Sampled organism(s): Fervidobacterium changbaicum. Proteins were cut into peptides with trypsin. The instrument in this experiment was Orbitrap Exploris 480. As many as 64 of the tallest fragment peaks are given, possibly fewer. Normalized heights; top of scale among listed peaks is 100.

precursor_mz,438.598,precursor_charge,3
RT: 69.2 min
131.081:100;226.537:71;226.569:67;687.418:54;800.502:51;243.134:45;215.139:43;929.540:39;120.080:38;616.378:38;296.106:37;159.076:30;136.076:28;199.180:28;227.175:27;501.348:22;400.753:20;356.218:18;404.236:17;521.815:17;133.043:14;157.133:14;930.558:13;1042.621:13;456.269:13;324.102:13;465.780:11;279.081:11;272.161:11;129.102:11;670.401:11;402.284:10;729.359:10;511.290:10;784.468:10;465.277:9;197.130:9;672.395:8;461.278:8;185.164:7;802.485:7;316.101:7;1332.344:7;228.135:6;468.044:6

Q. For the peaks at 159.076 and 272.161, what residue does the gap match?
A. Peak-to-peak difference 113.085; matches leucine or isoleucine (L/I), residue mass 113.084.

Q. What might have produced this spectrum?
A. SAILELADVVRK, 0.99

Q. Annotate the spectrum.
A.
131.081 a2+
687.418 y6+
800.502 y7+
243.134 int. LE
215.139 int. LE-CO
929.540 y8+
616.378 y5+
159.076 b2+
199.180 int. IL-CO
227.175 int. IL
501.348 y4+
400.753 y7++
356.218 int. ILE
521.815 y9++
1042.621 y9+
456.269 y8-H2O++
272.161 b3+
129.102 y1-H2O+
670.401 y6-NH3+
402.284 y3+
465.277 y8++